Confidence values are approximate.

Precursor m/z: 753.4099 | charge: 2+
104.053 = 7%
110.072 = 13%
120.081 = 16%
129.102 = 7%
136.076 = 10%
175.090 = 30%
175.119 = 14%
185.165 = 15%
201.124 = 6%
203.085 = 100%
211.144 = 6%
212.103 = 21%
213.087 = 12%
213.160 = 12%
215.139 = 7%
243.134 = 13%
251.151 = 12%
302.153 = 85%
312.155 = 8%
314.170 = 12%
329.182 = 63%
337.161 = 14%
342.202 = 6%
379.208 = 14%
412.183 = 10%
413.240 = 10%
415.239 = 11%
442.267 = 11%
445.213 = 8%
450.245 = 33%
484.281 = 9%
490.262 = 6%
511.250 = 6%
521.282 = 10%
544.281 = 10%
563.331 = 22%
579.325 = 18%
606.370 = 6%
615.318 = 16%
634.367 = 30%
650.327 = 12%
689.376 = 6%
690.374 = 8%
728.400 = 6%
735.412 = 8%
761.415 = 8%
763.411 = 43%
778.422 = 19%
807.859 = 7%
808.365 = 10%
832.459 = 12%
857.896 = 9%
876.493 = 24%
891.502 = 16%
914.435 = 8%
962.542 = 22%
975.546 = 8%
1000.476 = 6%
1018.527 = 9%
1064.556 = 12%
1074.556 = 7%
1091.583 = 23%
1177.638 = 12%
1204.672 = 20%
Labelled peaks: y3 +PNV 329.182, y4 +L 442.267, y5 +H 579.325, y7 +AQ 778.422, y8 +L 891.502, y9 +A 962.542, y10 +E 1091.583, y11 +L 1204.672, b2 +MA 203.085, b3 +V 302.153, b4 +L 415.239, b5 +E 544.281, b6 +A 615.318, b7 +L 728.400, b10 +AQH 1064.556, b11 +L 1177.638, y3-NH3 312.155, y10-NH3 1074.556, a2 175.090, int. VL-CO 185.165, int. LP 211.144, int. PN 212.103, int. VL 213.160, int. LE-CO 215.139, int. LE 243.134, int. HL 251.151, int. LEA 314.170, int. AQH 337.161, int. VLE 342.202, int. QHL 379.208, int. AVLE 413.240, int. LAQH 450.245, M immonium 104.053, H immonium 110.072
Sequence: MAVLEALAQHLPNV
Estimated confidence: confident
Also possible: none found
Mods: none | Elemental formula: C67H112N18O19S | Calculated mass: 1504.8072 Da | Bond coverage: 9 of 13 | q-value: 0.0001 | Precursor neutral mass: 1504.805 Da | Order not shown by the fragments: M1-A2, A8-Q9, P12-V14

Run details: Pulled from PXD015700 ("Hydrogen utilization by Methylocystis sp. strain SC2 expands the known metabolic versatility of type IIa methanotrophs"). Taxonomy: Methylocystis hydrogenophila. Sample details: strain: SC2; material: cells. Proteolytic enzyme: trypsin. Which instrument? Q Exactive.